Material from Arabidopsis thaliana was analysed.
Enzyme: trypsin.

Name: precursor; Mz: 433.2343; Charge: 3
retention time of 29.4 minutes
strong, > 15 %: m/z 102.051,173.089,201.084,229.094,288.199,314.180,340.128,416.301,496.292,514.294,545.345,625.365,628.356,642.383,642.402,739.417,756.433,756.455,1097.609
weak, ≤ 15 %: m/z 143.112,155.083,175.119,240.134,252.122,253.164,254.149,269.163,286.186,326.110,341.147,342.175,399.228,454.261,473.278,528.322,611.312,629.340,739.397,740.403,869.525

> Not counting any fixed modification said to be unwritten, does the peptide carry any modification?
No, none to report.

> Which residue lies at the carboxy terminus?
K (lysine).

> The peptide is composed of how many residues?
It has 13 residues.

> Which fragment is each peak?
a2: 173.089
b2: 201.084
internal GGGG: 229.094
y2-NH3: 286.186
internal NPE: 341.147
y3: 416.301
internal PEIR: 496.292
y4-NH3: 528.322
y4: 545.345
y5-NH3: 625.365
y5: 642.402
y6-NH3: 739.417
y6: 756.433
y7: 869.525
y11: 1097.609

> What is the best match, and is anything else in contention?
AEGGGGINPEIRK
Assignment confidence: 0.99

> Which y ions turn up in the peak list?
y3, y4, y5, y6, y7 and y11.

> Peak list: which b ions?
b2.

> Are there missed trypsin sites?
After R12; 1 in total.